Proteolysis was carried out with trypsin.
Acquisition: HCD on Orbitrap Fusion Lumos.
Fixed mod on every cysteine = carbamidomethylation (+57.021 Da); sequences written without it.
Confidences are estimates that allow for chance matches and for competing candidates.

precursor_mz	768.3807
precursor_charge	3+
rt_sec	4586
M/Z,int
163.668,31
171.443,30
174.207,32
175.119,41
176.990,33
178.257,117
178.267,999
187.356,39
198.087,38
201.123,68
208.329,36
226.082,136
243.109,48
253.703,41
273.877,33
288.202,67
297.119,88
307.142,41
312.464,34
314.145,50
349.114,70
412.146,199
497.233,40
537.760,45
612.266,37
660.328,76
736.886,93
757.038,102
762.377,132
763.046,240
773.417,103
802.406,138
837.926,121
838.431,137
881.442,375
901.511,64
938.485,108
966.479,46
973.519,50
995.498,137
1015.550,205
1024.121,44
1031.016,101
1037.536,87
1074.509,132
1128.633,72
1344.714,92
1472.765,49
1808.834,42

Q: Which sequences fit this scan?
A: QNADISAMQDTINKLENELR 99%

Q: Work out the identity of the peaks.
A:
y15^2: 881.442
y8: 1015.550
b4-NH3: 412.146
y13^2: 802.406
y14^2 isotope: 838.431
y17^2: 995.498
b2-NH3: 226.082
precursor-H2O^3: 762.377
y14^2: 837.926
y6: 773.417
y18^2: 1031.016
y12^2: 736.886
y11: 1344.714
b3-NH3: 297.119
y5: 660.328
y9: 1128.633
int(IS): 201.123
y2: 288.202
y7: 901.511
b3: 314.145
y12: 1472.765
b2: 243.109
y1: 175.119
b6-NH3: 612.266

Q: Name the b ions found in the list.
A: b2 and b3.